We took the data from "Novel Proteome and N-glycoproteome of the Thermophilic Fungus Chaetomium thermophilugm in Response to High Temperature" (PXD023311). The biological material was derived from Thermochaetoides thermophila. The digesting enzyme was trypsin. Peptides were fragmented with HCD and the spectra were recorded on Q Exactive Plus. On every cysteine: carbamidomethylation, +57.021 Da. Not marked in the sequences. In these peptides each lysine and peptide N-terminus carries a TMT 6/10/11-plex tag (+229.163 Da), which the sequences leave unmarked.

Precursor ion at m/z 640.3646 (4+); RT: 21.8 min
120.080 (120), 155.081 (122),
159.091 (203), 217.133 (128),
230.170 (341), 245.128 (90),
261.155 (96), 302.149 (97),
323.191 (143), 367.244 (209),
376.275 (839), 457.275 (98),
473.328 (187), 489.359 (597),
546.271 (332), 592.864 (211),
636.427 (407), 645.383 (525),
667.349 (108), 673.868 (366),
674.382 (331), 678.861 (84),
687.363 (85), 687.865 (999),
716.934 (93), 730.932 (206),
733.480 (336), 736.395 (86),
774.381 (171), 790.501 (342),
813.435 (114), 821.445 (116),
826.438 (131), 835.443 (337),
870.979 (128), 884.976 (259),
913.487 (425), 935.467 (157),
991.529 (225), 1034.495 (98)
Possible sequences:
  GSGDVEENKPPTVGPFIK (0.99)
Molecular formula: C107[13C]12H191N24[15N]3O34
Precursor error: -2.6 ppm
Explained intensity: 67%
Bond coverage: 10 of 17
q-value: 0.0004
Protein's organism: Chaetomium thermophilum
Measured neutral mass: 2557.429 Da
Order not fixed by the main ion series: G1-D4, V5-E6, E7-K9, P11-T12
Peak annotations:
- y1, 376.28
- y2, 489.36
- y3, 636.43
- y4, 733.48
- y4(2+), 367.24
- y5, 790.50
- y9(2+), 592.86
- b4, 546.27
- b6, 774.38
- b9(2+), 687.87
- b10(2+), 736.40
- b12(2+), 835.44
- b13(2+), 884.98
- b14(2+), 913.49
- b9-H2O(2+), 678.86
- b12-H2O(2+), 826.44
- internal GP, 155.08
- internal PF-CO, 217.13
- internal PF, 245.13
- internal GPF, 302.15
- Imm-F, 120.08
- cleaved tag, 230.17